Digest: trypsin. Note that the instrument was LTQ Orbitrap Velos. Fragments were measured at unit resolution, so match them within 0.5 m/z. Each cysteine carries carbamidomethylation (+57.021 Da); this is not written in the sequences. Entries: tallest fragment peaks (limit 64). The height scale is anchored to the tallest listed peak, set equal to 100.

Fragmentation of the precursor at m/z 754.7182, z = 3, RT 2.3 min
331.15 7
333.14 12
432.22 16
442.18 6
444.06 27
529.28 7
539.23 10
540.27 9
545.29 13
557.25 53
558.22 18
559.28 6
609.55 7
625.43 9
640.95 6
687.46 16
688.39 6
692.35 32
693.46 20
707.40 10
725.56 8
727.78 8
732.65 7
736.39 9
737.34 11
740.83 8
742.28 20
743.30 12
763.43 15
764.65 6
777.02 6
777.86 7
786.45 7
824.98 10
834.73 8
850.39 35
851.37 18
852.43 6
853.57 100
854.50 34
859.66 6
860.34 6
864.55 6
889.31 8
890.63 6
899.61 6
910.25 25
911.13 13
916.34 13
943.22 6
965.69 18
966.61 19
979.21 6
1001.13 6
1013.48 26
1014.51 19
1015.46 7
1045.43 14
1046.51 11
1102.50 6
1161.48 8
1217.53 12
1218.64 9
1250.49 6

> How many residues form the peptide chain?
Its length is 21 residues.

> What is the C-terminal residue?
Residue: lysine (K).

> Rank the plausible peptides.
{"DSQLIGQFGVGFYSAFIVADK": "confident"}

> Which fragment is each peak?
333.14 y3+, 432.22 y4+, 545.29 y5+, 692.35 y6+, 763.43 y7+, 850.39 y8+, 1013.48 y9+, 1217.53 y11+, 609.55 y11++, 687.46 y13++, 824.98 y15++, 853.57 y16++, 910.25 y17++, 966.61 y18++, 331.15 b3+, 444.06 b4+, 557.25 b5+, 742.28 b7+, 889.31 b8+, 1045.43 b10+, 1102.50 b11+, 625.43 b12++, 916.34 b17++, 965.69 b18++, 1001.13 b19++, 539.23 b5-H2O+, 777.02 b15-H2O++, 529.28 a5+, 558.22 b5+ M+1, 743.30 b7+ M+1, 851.37 y8+ M+1, 1014.51 y9+ M+1, 1046.51 b10+ M+1, 1218.64 y11+ M+1